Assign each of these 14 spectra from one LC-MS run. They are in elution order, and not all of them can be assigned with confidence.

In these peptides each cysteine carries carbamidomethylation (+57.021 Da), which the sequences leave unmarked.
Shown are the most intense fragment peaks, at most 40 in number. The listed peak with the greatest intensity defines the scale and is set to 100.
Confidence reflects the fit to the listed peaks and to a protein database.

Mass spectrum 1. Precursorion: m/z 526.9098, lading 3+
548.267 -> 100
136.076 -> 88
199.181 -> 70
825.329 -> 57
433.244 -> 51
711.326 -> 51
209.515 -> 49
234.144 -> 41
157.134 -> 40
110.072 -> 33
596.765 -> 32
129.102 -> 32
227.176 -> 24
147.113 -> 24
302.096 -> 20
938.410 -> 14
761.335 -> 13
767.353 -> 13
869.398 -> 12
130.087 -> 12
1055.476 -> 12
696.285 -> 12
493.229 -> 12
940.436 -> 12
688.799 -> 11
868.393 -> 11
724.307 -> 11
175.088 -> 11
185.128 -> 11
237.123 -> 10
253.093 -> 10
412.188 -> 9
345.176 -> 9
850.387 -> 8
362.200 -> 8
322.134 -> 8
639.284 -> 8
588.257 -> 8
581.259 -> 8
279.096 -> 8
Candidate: LAW[Oxidation]HDAGTYDAQSK 0.75; or another sequence or form 0.25
Ions assigned: 110.07 -> imm. H | 129.10 -> y_1-H2O | 130.09 -> y_1-NH3 | 136.08 -> imm. Y | 147.11 -> y_1 | 157.13 -> a_2 | 185.13 -> b_2 | 234.14 -> y_2 | 253.09 -> int HD | 279.10 -> int YD | 345.18 -> y_3-NH3 | 362.20 -> y_3 | 433.24 -> y_4 | 548.27 -> y_5 | 588.26 -> y_11-NH3++ | 596.77 -> y_11++ | 639.28 -> b_5 | 688.80 -> y_12-H2O++ | 711.33 -> y_6 | 724.31 -> y_13-H2O++ | 767.35 -> b_7 | 850.39 -> b_8-H2O | 868.39 -> b_8 | 869.40 -> y_8 | 940.44 -> y_9 | 1055.48 -> y_10

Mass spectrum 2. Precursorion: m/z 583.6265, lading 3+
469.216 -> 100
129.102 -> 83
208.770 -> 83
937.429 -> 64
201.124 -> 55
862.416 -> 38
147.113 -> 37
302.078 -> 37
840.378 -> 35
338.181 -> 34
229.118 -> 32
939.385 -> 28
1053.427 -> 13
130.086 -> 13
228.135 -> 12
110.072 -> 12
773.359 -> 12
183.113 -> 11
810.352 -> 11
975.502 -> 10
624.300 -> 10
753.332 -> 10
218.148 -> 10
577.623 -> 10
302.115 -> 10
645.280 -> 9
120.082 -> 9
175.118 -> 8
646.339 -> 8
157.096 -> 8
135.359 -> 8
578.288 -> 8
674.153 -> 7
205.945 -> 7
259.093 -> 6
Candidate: KEEEEKISEEEVAAK via the M+1 peak 0.90
Chemical formula: C73H122N18O31 | Backbone bonds with an ion: 6 of 14
Ions assigned: 129.10 -> y_1-H2O | 130.09 -> y_1-NH3 | 147.11 -> y_1 | 201.12 -> y_2-NH3 | 218.15 -> y_2 | 577.62 -> precursor-NH3+++ | 645.28 -> b_5 | 646.34 -> y_6 | 773.36 -> b_6 | 862.42 -> y_8 | 975.50 -> y_9

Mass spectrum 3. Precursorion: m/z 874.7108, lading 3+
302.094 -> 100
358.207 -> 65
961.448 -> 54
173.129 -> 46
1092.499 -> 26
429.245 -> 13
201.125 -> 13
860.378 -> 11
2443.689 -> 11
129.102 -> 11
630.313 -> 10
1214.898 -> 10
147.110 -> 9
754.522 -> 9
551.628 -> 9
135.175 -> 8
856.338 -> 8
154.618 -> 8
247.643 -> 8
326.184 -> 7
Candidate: ISGKEN[Deamidated]GPSNDQDDAMSDVCAAPNK via the M+1 peak 0.85; or another sequence or form 0.15
Chemical formula: C103H165N31O45S2 | Backbone bonds with an ion: 7 of 24
Ions assigned: 129.10 -> y_1-H2O | 147.11 -> y_1 | 173.13 -> a_2 | 201.13 -> b_2 | 358.21 -> y_3 | 429.25 -> y_4 | 630.31 -> b_6 | 961.45 -> y_9 | 1092.50 -> y_10

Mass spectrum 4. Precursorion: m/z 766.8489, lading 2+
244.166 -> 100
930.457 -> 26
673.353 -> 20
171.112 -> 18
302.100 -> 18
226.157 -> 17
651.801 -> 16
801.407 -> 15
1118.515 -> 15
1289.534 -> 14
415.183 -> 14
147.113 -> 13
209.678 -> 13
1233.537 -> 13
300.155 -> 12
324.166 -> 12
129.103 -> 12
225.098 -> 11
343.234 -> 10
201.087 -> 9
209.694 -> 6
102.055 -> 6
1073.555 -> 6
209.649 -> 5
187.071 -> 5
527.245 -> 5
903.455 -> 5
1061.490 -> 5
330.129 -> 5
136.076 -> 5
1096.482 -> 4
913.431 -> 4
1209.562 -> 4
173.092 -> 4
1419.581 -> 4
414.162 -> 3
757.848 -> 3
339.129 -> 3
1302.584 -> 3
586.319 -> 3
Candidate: LGEN[Deamidated]GMEQSENVPK 0.99
Chemical formula: C62H101N17O26S | Backbone bonds with an ion: 11 of 13
Ions assigned: 102.06 -> imm. E | 129.10 -> y_1-H2O | 147.11 -> y_1 | 171.11 -> b_2 | 187.07 -> int GE | 226.16 -> y_2-H2O | 244.17 -> y_2 | 300.16 -> b_3 | 302.10 -> int GEN[Deamidated] | 343.23 -> y_3 | 415.18 -> b_4 | 586.32 -> y_5 | 673.35 -> y_6 | 757.85 -> precursor-H2O++ | 801.41 -> y_7 | 913.43 -> y_8-NH3 | 930.46 -> y_8 | 1061.49 -> y_9 | 1118.52 -> y_10 | 1233.54 -> y_11 | 1289.53 -> b_12

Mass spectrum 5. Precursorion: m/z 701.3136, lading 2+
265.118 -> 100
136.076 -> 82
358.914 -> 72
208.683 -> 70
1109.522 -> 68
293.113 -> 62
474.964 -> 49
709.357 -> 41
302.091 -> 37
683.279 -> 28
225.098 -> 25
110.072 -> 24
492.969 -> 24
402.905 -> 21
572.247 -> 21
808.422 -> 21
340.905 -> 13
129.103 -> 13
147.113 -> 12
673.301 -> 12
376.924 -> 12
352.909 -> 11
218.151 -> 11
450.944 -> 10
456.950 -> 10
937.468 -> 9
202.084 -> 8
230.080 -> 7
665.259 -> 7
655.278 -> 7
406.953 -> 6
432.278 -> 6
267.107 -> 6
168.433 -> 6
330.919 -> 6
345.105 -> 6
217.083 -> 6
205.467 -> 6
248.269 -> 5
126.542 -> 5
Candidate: YEGDEVNM[Dioxidation]TLAK 0.90
Chemical formula: C58H92N14O24S | Backbone bonds with an ion: 7 of 11
Ions assigned: 129.10 -> y_1-H2O | 136.08 -> imm. Y | 147.11 -> y_1 | 218.15 -> y_2 | 265.12 -> a_2 | 293.11 -> b_2 | 432.28 -> y_4 | 709.36 -> y_6 | 808.42 -> y_7 | 937.47 -> y_8 | 1109.52 -> y_10

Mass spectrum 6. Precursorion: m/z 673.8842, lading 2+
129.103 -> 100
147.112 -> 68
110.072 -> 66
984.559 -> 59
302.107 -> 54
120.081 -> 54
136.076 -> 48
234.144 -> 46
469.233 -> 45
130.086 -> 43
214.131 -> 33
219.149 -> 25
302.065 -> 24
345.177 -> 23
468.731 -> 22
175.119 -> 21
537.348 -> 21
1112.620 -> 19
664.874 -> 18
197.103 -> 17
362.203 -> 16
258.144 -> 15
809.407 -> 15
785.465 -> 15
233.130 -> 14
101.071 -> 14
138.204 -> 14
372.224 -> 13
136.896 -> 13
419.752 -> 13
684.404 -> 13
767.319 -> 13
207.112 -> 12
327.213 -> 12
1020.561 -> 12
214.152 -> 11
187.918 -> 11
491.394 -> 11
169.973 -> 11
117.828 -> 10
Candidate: GRLPIFTAQQSK via the M+1 peak 0.99
Chemical formula: C60H100N18O17 | Backbone bonds with an ion: 7 of 11
Ions assigned: 101.07 -> imm. Q | 120.08 -> imm. F | 129.10 -> y_1-H2O | 130.09 -> y_1-NH3 | 147.11 -> y_1 | 197.10 -> b_2-NH3 | 214.13 -> b_2 | 234.14 -> y_2 | 327.21 -> b_3 | 345.18 -> y_3-NH3 | 362.20 -> y_3 | 419.75 -> b_8-H2O++ | 537.35 -> b_5 | 664.87 -> precursor-NH3++ | 785.47 -> b_7 | 809.41 -> y_7 | 984.56 -> b_9 | 1112.62 -> b_10

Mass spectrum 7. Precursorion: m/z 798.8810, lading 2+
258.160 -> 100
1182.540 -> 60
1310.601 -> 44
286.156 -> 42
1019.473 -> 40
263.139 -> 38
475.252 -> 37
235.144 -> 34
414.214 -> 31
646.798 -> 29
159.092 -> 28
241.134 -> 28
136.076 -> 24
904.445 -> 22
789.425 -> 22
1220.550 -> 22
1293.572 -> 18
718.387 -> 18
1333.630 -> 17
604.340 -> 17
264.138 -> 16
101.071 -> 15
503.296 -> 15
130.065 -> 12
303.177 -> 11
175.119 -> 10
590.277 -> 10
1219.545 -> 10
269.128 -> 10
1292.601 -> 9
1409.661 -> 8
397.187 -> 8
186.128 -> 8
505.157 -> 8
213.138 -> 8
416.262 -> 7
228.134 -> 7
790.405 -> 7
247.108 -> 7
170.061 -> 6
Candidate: WVQYDDANTSLQR via the M+1 peak 0.99
Chemical formula: C69H102N20O24 | Backbone bonds with an ion: 12 of 12
Ions assigned: 101.07 -> imm. Q | 136.08 -> imm. Y | 159.09 -> imm. W | 175.12 -> y_1 | 228.13 -> int VQ | 258.16 -> a_2 | 286.16 -> b_2 | 303.18 -> y_2 | 397.19 -> b_3-NH3 | 414.21 -> b_3 | 416.26 -> y_3 | 503.30 -> y_4 | 604.34 -> y_5 | 646.80 -> y_11-H2O++ | 718.39 -> y_6 | 789.43 -> y_7 | 904.45 -> y_8 | 1019.47 -> y_9 | 1182.54 -> y_10 | 1292.60 -> y_11-H2O | 1293.57 -> b_11 | 1310.60 -> y_11 | 1409.66 -> y_12

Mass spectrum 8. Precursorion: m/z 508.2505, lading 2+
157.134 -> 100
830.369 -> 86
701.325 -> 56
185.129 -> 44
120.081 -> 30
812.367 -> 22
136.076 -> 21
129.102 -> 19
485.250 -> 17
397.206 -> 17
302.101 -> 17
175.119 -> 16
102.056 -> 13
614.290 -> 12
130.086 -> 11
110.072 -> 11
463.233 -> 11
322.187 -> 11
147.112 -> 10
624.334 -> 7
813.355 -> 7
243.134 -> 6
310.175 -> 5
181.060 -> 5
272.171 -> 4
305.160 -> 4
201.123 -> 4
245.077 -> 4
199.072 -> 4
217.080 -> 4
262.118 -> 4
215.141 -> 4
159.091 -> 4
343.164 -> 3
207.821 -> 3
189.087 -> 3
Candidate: ALESEYFR via the M+1 peak 0.99
Chemical formula: C46H67N11O15 | Backbone bonds with an ion: 6 of 7
Ions assigned: 102.06 -> imm. E | 120.08 -> imm. F | 136.08 -> imm. Y | 157.13 -> a_2 | 175.12 -> y_1 | 185.13 -> b_2 | 215.14 -> int LE-CO | 243.13 -> int LE | 305.16 -> y_2-NH3 | 322.19 -> y_2 | 485.25 -> y_3 | 614.29 -> y_4 | 701.33 -> y_5 | 830.37 -> y_6

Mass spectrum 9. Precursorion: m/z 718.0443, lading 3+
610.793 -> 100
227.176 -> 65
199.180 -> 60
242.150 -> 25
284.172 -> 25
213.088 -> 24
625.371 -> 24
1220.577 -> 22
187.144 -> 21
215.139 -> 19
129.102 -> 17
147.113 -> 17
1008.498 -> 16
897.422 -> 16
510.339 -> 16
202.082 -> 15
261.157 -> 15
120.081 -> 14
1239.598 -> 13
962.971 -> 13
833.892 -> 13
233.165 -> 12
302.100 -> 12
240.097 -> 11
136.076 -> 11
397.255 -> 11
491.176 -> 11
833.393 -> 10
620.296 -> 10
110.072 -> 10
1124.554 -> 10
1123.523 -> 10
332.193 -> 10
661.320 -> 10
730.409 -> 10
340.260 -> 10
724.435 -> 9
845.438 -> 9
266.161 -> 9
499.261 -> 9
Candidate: LLLQQESVDGDNNVDLLHK via the M+2 peak 0.95
Chemical formula: C92H152N26O33 | Backbone bonds with an ion: 9 of 18
Ions assigned: 110.07 -> imm. H | 129.10 -> y_1-H2O | 147.11 -> y_1 | 199.18 -> a_2 | 227.18 -> b_2 | 242.15 -> int LQ | 266.16 -> y_2-H2O | 284.17 -> y_2 | 340.26 -> b_3 | 397.26 -> y_3 | 510.34 -> y_4 | 620.30 -> y_11++ | 625.37 -> y_5 | 661.32 -> y_12-NH3++ | 724.44 -> y_6 | 833.39 -> y_15-NH3++ | 833.89 -> y_15-NH3++ iso1 | 897.42 -> y_16-NH3++ | 1239.60 -> y_11

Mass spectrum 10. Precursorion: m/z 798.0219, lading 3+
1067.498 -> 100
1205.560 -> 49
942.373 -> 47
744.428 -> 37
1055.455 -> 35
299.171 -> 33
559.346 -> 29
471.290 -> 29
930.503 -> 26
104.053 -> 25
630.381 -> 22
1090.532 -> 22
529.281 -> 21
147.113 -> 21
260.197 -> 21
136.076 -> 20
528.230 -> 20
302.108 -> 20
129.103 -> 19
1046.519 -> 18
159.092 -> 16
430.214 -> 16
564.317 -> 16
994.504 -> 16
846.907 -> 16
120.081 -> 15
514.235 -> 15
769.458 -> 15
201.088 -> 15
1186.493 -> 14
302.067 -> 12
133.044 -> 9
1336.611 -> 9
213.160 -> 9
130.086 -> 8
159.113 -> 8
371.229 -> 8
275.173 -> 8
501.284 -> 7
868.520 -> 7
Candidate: MATDHSGAGNLMDCWNAGLELK via the M+1 peak 0.90
Chemical formula: C99H155N29O34S3 | Backbone bonds with an ion: 10 of 21
Ions assigned: 104.05 -> imm. M | 129.10 -> y_1-H2O | 130.09 -> y_1-NH3 | 133.04 -> imm. C(cam) | 147.11 -> y_1 | 159.09 -> imm. W | 260.20 -> y_2 | 371.23 -> y_3-H2O | 528.23 -> b_11++ | 559.35 -> y_5 | 630.38 -> y_6 | 744.43 -> y_7 | 930.50 -> y_8 | 942.37 -> b_10 | 1055.46 -> b_11 | 1090.53 -> y_9 | 1186.49 -> b_12 | 1205.56 -> y_10 | 1336.61 -> y_11

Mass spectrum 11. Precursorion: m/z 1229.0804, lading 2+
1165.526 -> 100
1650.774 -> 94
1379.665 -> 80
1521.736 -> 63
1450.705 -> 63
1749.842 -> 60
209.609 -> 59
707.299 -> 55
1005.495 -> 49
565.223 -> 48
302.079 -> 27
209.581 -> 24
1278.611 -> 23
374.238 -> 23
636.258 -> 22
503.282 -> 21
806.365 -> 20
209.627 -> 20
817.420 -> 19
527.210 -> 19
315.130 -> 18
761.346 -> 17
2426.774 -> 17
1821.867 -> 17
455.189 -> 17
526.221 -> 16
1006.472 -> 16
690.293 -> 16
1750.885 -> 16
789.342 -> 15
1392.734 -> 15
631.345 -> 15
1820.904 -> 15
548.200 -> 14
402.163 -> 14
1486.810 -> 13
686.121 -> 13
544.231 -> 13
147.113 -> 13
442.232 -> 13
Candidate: YSANEAAVEAATLCSTWQENLK via the M+1 peak 0.99
Chemical formula: C105H162N28O38S | Backbone bonds with an ion: 15 of 21
Ions assigned: 147.11 -> y_1 | 315.13 -> int ANE | 374.24 -> y_3 | 402.16 -> int SANE | 503.28 -> y_4 | 548.20 -> b_5-NH3 | 565.22 -> b_5 | 631.35 -> y_5 | 636.26 -> b_6 | 707.30 -> b_7 | 789.34 -> b_8-NH3 | 806.37 -> b_8 | 817.42 -> y_6 | 1005.50 -> y_8 | 1165.53 -> y_9 | 1278.61 -> y_10 | 1379.67 -> y_11 | 1450.71 -> y_12 | 1521.74 -> y_13 | 1650.77 -> y_14 | 1749.84 -> y_15 | 1820.90 -> y_16

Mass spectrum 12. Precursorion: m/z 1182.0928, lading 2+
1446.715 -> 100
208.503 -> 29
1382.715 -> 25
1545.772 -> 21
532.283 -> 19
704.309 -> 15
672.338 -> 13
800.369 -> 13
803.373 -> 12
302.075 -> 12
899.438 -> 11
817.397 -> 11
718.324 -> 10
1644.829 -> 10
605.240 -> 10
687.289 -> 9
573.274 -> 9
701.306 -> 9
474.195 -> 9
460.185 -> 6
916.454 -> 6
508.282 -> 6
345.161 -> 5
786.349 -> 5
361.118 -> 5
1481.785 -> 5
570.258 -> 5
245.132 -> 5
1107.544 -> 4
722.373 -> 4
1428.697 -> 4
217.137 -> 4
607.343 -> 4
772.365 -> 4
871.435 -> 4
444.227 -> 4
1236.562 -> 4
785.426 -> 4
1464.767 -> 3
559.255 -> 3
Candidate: IMLDNMVVPLENGDVDVTM[Oxidation]LK via the M+1 peak 0.90
Chemical formula: C101H172N24O34S3 | Backbone bonds with an ion: 9 of 20
Ions assigned: 217.14 -> a_2 | 245.13 -> b_2 | 345.16 -> int NMV | 361.12 -> int DNM | 444.23 -> int NMVV | 460.19 -> int DNMV | 508.28 -> y_4 | 570.26 -> b_5-NH3 | 607.34 -> y_5 | 701.31 -> b_6-NH3 | 718.32 -> b_6 | 722.37 -> y_6 | 800.37 -> b_7-NH3 | 817.40 -> b_7 | 899.44 -> b_8-NH3 | 916.45 -> b_8 | 1107.54 -> y_10 | 1236.56 -> y_11 | 1382.72 -> y_13-CH4SO | 1428.70 -> y_13-H2O | 1446.72 -> y_13 | 1481.79 -> y_14-CH4SO | 1545.77 -> y_14 | 1644.83 -> y_15

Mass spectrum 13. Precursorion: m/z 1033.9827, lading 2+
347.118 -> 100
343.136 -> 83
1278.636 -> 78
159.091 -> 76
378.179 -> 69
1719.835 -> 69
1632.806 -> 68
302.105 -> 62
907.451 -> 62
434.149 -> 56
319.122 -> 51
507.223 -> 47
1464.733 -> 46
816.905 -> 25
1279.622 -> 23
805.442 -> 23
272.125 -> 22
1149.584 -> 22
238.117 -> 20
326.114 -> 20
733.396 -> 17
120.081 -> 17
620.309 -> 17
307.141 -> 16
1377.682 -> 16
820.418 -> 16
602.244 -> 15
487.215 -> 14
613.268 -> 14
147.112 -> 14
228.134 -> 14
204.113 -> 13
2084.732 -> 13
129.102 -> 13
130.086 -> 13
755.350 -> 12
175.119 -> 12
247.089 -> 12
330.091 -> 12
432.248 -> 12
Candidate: WCSPASVEELSSLLEACK via the M+1 peak 0.99
Chemical formula: C88H140N22O31S2 | Backbone bonds with an ion: 14 of 17
Ions assigned: 129.10 -> y_1-H2O | 130.09 -> y_1-NH3 | 147.11 -> y_1 | 159.09 -> imm. W | 307.14 -> y_2 | 319.12 -> a_2 | 347.12 -> b_2 | 378.18 -> y_3 | 434.15 -> b_3 | 507.22 -> y_4 | 602.24 -> b_5 | 620.31 -> y_5 | 733.40 -> y_6 | 816.91 -> y_15++ | 820.42 -> y_7 | 907.45 -> y_8 | 1149.58 -> y_10 | 1278.64 -> y_11 | 1377.68 -> y_12 | 1464.73 -> y_13 | 1632.81 -> y_15 | 1719.84 -> y_16

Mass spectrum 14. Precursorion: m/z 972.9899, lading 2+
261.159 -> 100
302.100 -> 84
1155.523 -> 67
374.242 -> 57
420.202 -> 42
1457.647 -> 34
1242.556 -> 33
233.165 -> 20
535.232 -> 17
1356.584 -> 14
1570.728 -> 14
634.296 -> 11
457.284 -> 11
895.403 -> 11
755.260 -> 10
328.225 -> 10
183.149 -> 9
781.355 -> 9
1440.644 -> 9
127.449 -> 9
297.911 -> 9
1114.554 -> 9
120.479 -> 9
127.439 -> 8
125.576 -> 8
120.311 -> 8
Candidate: LFLLTNSPYNFVDGGMR via the M+1 peak 0.99
Chemical formula: C89H134N22O25S | Backbone bonds with an ion: 10 of 16
Ions assigned: 233.17 -> a_2 | 261.16 -> b_2 | 328.23 -> int LLT | 374.24 -> b_3 | 420.20 -> y_4 | 535.23 -> y_5 | 634.30 -> y_6 | 895.40 -> y_8 | 1155.52 -> y_10 | 1242.56 -> y_11 | 1356.58 -> y_12 | 1457.65 -> y_13 | 1570.73 -> y_14

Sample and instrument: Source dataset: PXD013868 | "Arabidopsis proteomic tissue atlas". Species sampled: Arabidopsis thaliana. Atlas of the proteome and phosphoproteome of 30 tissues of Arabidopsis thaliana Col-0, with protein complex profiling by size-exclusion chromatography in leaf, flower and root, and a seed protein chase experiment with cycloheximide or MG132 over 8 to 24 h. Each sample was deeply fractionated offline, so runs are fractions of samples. Sample conditions: strain: Columbia-0; genotype: wild type. Cleaved with trypsin. Spectra were acquired by HCD fragmentation; the instrument was Q Exactive HF.